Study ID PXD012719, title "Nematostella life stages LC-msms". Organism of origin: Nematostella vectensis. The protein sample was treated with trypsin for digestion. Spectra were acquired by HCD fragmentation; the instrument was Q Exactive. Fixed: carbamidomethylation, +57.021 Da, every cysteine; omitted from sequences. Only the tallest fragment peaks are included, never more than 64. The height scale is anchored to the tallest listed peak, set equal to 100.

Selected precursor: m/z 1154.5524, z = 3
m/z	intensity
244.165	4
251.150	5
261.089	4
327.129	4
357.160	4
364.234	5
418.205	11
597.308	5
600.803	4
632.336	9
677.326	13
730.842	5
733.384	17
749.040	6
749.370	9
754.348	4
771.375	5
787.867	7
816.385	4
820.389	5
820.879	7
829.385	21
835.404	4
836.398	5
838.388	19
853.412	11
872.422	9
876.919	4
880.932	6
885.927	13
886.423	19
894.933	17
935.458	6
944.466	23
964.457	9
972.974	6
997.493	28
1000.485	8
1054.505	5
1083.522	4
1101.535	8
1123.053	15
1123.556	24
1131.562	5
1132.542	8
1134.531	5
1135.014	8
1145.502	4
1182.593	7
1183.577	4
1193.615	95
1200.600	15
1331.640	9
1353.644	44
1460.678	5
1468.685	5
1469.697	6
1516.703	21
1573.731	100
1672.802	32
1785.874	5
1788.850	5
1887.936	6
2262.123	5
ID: [Acetyl]-TKHENSVFTVM[Oxidation]ENTLVGYCPVTYTTLNER (long shot, 15%); TK[Acetyl]HENSVFTVM[Oxidation]ENTLVGYCPVTYTTLNER (long shot, 10%); another sequence or form (likely, 75%)
The doubt is over which residue is modified.
Neutral mass: 3460.635 Da
Explained peaks for the leading candidate:
244.165	4	a2
251.150	5	?
261.089	4	?
327.129	4	?
357.160	4	internal CPV
364.234	5	?
418.205	11	y3
597.308	5	y10++
600.803	4	?
632.336	9	y5
677.326	13	y11++
730.842	5	?
733.384	17	y6
749.040	6	?
749.370	9	?
754.348	4	?
771.375	5	?
787.867	7	?
816.385	4	?
820.389	5	b7-H2O
820.879	7	?
829.385	21	?
835.404	4	?
836.398	5	?
838.388	19	?
853.412	11	?
872.422	9	?
876.919	4	?
880.932	6	?
885.927	13	?
886.423	19	b15-H2O++
894.933	17	?
935.458	6	y16-NH3++
944.466	23	?
964.457	9	b17-H2O++
972.974	6	?
997.493	28	y8
1000.485	8	?
1054.505	5	?
1083.522	4	?
1101.535	8	?
1123.053	15	?
1123.556	24	?
1131.562	5	?
1132.542	8	?
1134.531	5	?
1135.014	8	b19++
1145.502	4	?
1182.593	7	?
1183.577	4	?
1193.615	95	y10
1200.600	15	?
1331.640	9	?
1353.644	44	y11
1460.678	5	?
1468.685	5	?
1469.697	6	?
1516.703	21	y12
1573.731	100	y13
1672.802	32	y14
1785.874	5	y15
1788.850	5	?
1887.936	6	?
2262.123	5	?